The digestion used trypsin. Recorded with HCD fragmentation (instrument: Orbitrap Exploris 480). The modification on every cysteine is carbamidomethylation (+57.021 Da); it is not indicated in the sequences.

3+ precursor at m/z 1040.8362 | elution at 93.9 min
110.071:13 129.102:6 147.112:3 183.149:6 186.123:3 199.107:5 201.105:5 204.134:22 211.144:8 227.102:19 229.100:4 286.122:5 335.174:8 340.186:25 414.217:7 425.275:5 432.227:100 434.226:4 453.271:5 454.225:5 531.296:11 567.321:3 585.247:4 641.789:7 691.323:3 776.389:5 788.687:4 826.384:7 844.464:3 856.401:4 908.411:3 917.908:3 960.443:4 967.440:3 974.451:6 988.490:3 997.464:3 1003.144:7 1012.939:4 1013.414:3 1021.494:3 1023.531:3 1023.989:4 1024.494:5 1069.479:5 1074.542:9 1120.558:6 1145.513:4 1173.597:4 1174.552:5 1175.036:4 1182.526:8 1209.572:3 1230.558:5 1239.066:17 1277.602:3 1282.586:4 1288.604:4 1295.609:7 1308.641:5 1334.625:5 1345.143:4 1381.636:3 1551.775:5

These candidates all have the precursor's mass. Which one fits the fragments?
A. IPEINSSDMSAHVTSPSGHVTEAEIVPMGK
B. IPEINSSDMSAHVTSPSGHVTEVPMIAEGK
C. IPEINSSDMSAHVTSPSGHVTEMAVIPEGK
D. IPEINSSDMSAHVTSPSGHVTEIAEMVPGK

A, IPEINSSDMSAHVTSPSGHVTEAEIVPMGK.

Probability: 0.99
Annotation: 110.071: imm H, 129.102: y1-H2O, 147.112: y1, 183.149: a2, 186.123: y2-H2O, 199.107: internal PE-CO, 201.105: internal PM-CO, 204.134: y2, 211.144: b2, 227.102: internal PE, 229.100: internal PM, 286.122: internal PMG, 335.174: y3, 340.186: b3, 414.217: y8-NH3^2+, 425.275: a4, 432.227: y4, 453.271: b4, 531.296: y5, 567.321: b5, 641.789: b12^2+, 691.323: b13^2+, 776.389: y15^2+, 844.464: y8, 856.401: b8, 974.451: b19^2+, 988.490: y19^2+, 1003.144: y29^3+, 1023.989: b20^2+, 1024.494: b20^2+ M+1, 1074.542: y10, 1145.513: b11, 1173.597: y11, 1174.552: b23^2+, 1230.558: b24-NH3^2+, 1239.066: b24^2+, 1277.602: y25^2+, 1282.586: b12, 1295.609: b25^2+, 1334.625: y26^2+, 1345.143: b26^2+, 1381.636: b13, 1551.775: y15